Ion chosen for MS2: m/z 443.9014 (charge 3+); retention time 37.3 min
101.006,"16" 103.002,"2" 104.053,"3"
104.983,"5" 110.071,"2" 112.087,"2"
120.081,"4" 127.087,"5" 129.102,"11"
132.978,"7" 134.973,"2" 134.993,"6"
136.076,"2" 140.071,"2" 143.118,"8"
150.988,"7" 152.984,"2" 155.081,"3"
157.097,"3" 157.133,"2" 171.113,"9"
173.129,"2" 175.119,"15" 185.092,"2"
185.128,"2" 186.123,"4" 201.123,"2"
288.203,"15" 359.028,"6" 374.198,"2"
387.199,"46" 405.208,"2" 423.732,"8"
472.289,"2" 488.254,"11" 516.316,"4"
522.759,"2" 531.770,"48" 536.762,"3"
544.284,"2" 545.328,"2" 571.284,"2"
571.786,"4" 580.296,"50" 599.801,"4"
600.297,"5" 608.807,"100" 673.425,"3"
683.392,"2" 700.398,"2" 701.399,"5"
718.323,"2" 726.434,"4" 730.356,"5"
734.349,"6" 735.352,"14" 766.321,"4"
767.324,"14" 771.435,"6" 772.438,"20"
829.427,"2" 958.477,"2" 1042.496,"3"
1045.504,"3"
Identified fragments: 112.087 imm. R-NH3; 127.087 internal-GP-CO; 143.118 a2; 155.081 internal-GP; 157.097 internal-PS-CO; 171.113 b2; 175.119 y1; 185.092 internal-PS; 374.198 y5++; 387.199 y3-H2O; 405.208 y3; 423.732 y6++; 488.254 y7++; 531.770 y8++; 544.284 y4-NH3; 571.786 y9-NH3++; 580.296 y9++; 599.801 y10-H2O++; 600.297 y10-NH3++; 608.807 y10++; 730.356 y5-NH3; 829.427 y6-NH3; 958.477 y7-NH3; 1045.504 y8-NH3
Assignment: LGPSEVWRTER
P(correct): 99%
PTMs: none
Molecular formula: C58H92N18O18
Monoisotopic mass: 1328.6837 Da
Error: -1.0 ppm
Explained intensity: 62%
Source protein: Synemin (SYNM, O15061)
Species: Homo sapiens
Precursor neutral mass: 1328.682 Da
Order taken from the database: W7-R8, T9-E10

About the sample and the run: This one is from Homo sapiens. Enzyme: trypsin. The peptide ions were fragmented by HCD.